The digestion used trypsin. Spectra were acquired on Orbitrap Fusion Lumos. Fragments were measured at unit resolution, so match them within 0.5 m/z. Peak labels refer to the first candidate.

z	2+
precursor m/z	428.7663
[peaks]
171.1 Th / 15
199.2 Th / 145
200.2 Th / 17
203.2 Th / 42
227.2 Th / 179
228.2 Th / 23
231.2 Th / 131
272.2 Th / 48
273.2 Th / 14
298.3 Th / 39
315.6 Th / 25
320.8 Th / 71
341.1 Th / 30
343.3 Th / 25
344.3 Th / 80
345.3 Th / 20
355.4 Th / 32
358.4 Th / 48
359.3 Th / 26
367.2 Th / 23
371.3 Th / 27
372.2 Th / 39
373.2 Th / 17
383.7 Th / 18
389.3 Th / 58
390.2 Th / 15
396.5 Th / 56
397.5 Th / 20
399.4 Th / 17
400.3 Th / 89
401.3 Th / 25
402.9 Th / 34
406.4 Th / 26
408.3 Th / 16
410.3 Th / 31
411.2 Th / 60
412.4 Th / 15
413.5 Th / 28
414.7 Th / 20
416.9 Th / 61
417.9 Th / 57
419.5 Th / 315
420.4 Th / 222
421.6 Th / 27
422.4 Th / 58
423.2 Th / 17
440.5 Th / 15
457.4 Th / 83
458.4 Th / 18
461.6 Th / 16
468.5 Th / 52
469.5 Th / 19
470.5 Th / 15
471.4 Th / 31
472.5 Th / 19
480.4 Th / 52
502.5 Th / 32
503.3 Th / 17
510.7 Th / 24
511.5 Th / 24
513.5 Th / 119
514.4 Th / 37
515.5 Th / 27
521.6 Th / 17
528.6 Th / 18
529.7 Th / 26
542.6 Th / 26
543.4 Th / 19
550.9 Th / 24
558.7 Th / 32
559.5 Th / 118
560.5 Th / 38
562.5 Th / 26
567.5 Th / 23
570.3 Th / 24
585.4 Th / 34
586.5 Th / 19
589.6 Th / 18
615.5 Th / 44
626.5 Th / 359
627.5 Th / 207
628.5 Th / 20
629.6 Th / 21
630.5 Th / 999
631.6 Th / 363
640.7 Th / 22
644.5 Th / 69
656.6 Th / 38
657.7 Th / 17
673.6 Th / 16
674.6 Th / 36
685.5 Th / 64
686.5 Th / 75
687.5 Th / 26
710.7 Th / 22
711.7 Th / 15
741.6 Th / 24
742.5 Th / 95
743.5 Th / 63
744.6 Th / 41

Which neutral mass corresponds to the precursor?
The calculation (m/z − 1.00728) × 2 returns 855.518 Da.

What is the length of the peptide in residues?
The peptide has 8 residues.

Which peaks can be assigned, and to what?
{"199.2": "a2", "227.2": "b2", "298.3": "b3", "355.4": "b4", "371.3": "y3-H2O", "389.3": "y3", "390.2": "y3 isotope", "419.5": "p-H2O++", "468.5": "b5", "469.5": "b5 isotope", "502.5": "y4", "559.5": "y5", "560.5": "y5 isotope", "630.5": "y6", "631.6": "y6 isotope"}

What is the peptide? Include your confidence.
1. LLAGINQK: 98%

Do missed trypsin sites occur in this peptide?
None were missed.

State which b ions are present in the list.
b2, b3, b4 and b5.